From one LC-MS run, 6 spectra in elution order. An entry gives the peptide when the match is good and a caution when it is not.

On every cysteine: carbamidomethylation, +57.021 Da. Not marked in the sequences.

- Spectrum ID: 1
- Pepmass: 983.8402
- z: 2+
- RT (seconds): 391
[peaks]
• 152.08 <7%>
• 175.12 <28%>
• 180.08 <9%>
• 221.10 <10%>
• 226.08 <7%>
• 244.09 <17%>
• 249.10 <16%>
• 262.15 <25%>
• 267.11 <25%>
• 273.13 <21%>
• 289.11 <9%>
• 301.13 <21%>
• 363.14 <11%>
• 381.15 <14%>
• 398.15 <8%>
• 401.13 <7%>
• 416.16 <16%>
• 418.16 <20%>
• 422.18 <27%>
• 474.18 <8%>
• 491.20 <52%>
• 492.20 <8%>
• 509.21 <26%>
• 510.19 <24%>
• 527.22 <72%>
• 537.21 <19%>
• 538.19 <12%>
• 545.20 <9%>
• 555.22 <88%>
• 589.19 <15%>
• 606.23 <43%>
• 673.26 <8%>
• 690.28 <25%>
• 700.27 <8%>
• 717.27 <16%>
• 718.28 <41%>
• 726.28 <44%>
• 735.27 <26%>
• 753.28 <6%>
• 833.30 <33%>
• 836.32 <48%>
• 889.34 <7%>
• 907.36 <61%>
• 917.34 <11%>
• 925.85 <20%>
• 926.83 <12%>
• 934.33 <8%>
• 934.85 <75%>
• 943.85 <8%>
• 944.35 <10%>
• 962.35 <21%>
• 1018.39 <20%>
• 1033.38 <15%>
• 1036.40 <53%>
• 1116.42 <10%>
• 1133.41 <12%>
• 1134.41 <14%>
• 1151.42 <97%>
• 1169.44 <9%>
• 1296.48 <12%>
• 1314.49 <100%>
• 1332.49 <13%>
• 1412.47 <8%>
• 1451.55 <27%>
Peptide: not identified
Neutral mass: 1965.666 Da

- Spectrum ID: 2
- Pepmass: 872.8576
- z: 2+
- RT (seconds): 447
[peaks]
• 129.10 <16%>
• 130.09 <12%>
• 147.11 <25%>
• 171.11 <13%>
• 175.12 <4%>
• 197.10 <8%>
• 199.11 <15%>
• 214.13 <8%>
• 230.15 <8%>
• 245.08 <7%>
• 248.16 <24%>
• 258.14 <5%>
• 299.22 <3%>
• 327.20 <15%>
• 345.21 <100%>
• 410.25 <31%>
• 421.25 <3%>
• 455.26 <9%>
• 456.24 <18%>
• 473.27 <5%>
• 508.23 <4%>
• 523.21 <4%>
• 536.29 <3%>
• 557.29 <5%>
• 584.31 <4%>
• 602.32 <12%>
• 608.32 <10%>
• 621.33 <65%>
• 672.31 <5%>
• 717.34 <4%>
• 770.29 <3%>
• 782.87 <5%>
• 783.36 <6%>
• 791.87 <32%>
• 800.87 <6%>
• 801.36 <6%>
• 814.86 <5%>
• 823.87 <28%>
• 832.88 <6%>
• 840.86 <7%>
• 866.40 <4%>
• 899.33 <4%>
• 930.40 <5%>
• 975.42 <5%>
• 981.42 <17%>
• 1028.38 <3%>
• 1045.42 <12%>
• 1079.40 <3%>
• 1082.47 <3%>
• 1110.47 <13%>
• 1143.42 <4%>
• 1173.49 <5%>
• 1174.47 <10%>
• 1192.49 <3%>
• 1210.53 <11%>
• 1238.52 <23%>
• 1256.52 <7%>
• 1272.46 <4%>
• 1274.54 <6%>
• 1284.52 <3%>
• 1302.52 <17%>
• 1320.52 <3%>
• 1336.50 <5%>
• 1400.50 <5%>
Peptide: GRLT[Phospho]M[Oxidation]DEEDEQPTK - firm, 99%
Modified residues: phosphorylation on T4 and oxidation on M5
Mass error: -0.9 ppm
Neutral mass: 1743.701 Da
What each peak is:
m/z 129.10: y1-H2O
m/z 130.09: y1-NH3
m/z 147.11: y1
m/z 171.11: int(PT-CO)
m/z 197.10: b2-NH3
m/z 199.11: int(PT)
m/z 214.13: b2
m/z 230.15: y2-H2O
m/z 245.08: int(DE)
m/z 248.16: y2
m/z 299.22: a3
m/z 327.20: y3-H2O
m/z 345.21: y3
m/z 410.25: b4-H3PO4
m/z 455.26: y4-H2O
m/z 456.24: y4-NH3
m/z 473.27: y4
m/z 508.23: b4
m/z 523.21: b9-H3PO4^2
m/z 557.29: b5-H3PO4
m/z 584.31: y5-H2O
m/z 602.32: y5
m/z 672.31: b6-H3PO4
m/z 717.34: y6
m/z 770.29: b6
m/z 801.36: b7-H3PO4
m/z 823.87: prec-H3PO4^2
m/z 840.86: prec-CH4SO^2
m/z 899.33: b7
m/z 930.40: b8-H3PO4
m/z 975.42: y8
m/z 1028.38: b8
m/z 1045.42: b9-H3PO4
m/z 1079.40: b9-CH4SO
m/z 1143.42: b9
m/z 1173.49: y10-CH4SO
m/z 1174.47: b10-H3PO4
m/z 1272.46: b10
m/z 1302.52: b11-H3PO4
m/z 1320.52: y11-H3PO4
m/z 1336.50: b11-CH4SO
m/z 1400.50: b11

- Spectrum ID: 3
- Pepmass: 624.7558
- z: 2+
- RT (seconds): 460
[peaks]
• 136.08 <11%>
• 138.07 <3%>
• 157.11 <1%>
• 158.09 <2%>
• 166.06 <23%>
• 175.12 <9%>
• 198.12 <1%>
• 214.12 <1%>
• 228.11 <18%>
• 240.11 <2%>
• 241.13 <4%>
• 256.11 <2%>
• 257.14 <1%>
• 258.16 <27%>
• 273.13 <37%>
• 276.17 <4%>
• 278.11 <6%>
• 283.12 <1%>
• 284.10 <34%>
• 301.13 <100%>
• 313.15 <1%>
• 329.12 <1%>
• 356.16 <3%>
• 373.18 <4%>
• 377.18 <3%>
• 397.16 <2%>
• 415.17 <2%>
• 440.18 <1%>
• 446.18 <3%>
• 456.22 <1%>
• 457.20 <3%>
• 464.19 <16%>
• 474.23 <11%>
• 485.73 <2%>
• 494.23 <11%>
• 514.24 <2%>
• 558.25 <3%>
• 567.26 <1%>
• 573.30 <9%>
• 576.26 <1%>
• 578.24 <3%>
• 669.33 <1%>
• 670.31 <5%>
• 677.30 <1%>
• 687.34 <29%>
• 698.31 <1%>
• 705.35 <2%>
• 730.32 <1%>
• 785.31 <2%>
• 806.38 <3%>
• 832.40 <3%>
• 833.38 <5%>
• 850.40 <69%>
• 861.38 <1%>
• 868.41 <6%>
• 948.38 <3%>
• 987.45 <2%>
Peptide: YHYNVTDT[Phospho]R - tentative, 55%; or YHYNVT[Phospho]DTR - tentative, 40%
Neutral mass: 1247.497 Da
What each peak is for the leading candidate:
m/z 136.08: imm Y
m/z 157.11: y1-H2O
m/z 158.09: y1-NH3
m/z 175.12: y1
m/z 214.12: int(NV)
m/z 258.16: y2-H3PO4
m/z 273.13: a2
m/z 278.11: int(YN)
m/z 283.12: b2-H2O
m/z 301.13: b2
m/z 373.18: y3-H3PO4
m/z 377.18: int(YNV)
m/z 415.17: int(HYN)
m/z 446.18: b3-H2O
m/z 464.19: b3
m/z 474.23: y4-H3PO4
m/z 494.23: y8-H3PO4^2
m/z 514.24: int(HYNV)
m/z 573.30: y5-H3PO4
m/z 578.24: b4
m/z 677.30: b5
m/z 687.34: y6-H3PO4
m/z 785.31: y6
m/z 850.40: y7-H3PO4
m/z 948.38: y7
m/z 987.45: y8-H3PO4

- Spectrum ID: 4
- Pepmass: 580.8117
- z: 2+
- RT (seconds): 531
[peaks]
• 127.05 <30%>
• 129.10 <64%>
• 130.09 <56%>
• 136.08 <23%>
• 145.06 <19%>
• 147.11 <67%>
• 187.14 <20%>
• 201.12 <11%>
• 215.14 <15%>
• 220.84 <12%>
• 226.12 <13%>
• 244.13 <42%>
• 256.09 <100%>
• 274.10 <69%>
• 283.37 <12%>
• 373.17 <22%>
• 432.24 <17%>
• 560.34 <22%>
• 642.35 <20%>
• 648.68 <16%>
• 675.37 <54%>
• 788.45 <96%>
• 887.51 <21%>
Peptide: GSEVLDKDAVK - firm, 99%
Modified residues: none
Mass error: +0.3 ppm
Neutral mass: 1159.609 Da
What each peak is:
m/z 127.05: b2-H2O
m/z 129.10: y1-H2O
m/z 130.09: y1-NH3
m/z 145.06: b2
m/z 147.11: y1
m/z 244.13: int(DK)
m/z 256.09: b3-H2O
m/z 274.10: b3
m/z 373.17: b4
m/z 432.24: y4
m/z 560.34: y5
m/z 675.37: y6
m/z 788.45: y7
m/z 887.51: y8

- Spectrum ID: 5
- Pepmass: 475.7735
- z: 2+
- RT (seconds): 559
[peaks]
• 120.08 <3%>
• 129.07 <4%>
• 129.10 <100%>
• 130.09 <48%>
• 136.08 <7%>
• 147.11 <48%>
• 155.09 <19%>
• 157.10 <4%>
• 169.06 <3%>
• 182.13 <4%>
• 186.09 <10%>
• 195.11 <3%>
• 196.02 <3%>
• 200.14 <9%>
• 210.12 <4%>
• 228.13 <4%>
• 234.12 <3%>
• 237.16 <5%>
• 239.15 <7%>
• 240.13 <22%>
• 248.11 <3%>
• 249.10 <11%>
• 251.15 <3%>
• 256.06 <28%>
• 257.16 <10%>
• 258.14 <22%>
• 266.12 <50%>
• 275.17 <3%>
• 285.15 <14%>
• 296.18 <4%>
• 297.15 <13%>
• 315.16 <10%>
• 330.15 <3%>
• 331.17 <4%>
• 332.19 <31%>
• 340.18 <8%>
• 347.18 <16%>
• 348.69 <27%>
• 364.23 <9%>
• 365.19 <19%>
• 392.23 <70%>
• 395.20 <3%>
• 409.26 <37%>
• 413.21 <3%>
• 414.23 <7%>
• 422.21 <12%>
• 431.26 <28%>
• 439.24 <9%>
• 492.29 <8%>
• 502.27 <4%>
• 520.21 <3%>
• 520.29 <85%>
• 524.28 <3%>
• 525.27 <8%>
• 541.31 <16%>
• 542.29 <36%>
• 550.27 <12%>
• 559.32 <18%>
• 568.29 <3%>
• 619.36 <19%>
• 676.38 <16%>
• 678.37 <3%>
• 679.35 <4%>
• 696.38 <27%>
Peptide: [Formyl]-LIHQVGQK - good, 90%
Modified residues: formylation on the N-terminus
Mass error: -2.2 ppm
Neutral mass: 949.532 Da
What each peak is:
m/z 129.10: y1-H2O
m/z 130.09: y1-NH3
m/z 147.11: y1
m/z 157.10: int(VG)
m/z 186.09: int(GQ)
m/z 200.14: int(QV-CO)
m/z 228.13: int(QV)
m/z 237.16: b2-H2O
m/z 251.15: int(IH)
m/z 257.16: y2-H2O
m/z 258.14: y2-NH3
m/z 266.12: int(HQ)
m/z 275.17: y2
m/z 285.15: int(QVG)
m/z 315.16: y3-NH3
m/z 332.19: y3
m/z 340.18: y6-NH3^2
m/z 348.69: y6^2
m/z 364.23: a3
m/z 365.19: int(HQV)
m/z 392.23: b3
m/z 413.21: int(QVGQ)
m/z 414.23: y4-NH3
m/z 422.21: int(HQVG)
m/z 431.26: y4
m/z 492.29: a4
m/z 502.27: b4-H2O
m/z 520.29: b4
m/z 542.29: y5-NH3
m/z 559.32: y5
m/z 619.36: b5
m/z 676.38: b6
m/z 679.35: y6-NH3
m/z 696.38: y6

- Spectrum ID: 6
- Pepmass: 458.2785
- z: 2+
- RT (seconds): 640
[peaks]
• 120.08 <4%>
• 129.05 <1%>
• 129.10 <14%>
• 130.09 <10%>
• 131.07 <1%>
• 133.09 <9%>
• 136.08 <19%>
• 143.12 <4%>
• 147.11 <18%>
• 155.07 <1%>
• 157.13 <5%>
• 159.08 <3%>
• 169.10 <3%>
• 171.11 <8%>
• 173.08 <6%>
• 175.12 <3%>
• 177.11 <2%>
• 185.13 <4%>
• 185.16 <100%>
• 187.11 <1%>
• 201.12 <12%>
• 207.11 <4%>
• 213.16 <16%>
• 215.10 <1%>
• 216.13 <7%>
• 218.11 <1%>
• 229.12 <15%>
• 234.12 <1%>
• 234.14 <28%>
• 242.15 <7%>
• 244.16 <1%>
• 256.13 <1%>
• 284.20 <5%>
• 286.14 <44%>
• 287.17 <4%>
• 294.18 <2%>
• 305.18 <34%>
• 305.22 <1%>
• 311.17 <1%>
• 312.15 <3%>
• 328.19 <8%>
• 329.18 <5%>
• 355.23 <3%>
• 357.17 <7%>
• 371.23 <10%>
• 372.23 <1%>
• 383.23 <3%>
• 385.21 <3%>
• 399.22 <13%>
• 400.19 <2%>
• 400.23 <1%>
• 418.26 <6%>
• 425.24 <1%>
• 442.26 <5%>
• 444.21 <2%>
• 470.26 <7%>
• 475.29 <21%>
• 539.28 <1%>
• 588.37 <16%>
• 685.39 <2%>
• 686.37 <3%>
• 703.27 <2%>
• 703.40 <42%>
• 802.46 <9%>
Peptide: LVDLGLASK - firm, 99%
Modified residues: none
Mass error: -1.3 ppm
Neutral mass: 914.542 Da
What each peak is:
m/z 129.10: y1-H2O
m/z 130.09: y1-NH3
m/z 143.12: int(LG-CO)
m/z 147.11: y1
m/z 157.13: int(LA-CO)
m/z 159.08: int(AS)
m/z 171.11: int(LG)
m/z 185.13: int(LA)
m/z 185.16: a2
m/z 187.11: int(VD-CO)
m/z 201.12: y4-NH3^2
m/z 213.16: b2
m/z 215.10: int(VD)
m/z 216.13: y2-H2O
m/z 229.12: int(DL)
m/z 234.14: y2
m/z 242.15: int(GLA)
m/z 284.20: int(LGL)
m/z 286.14: int(DLG)
m/z 287.17: y3-H2O
m/z 305.18: y3
m/z 328.19: b3
m/z 329.18: int(GLAS)
m/z 355.23: int(LGLA)
m/z 385.21: int(VDLG)
m/z 399.22: int(DLGL)
m/z 418.26: y4
m/z 475.29: y5
m/z 588.37: y6
m/z 685.39: y7-H2O
m/z 686.37: y7-NH3
m/z 703.40: y7
m/z 802.46: y8

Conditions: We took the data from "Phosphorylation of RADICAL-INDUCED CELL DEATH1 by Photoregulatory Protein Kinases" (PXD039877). Sampled organism(s): Arabidopsis thaliana. Recorded for this sample: material: recombinant GST-RCD1 protein; treatment: in vitro kinase assay with GST-PPK4; extract: TiO2 phosphopeptide enrichment. The proteins underwent trypsin digestion. Instrument and fragmentation method: Q Exactive HF, HCD.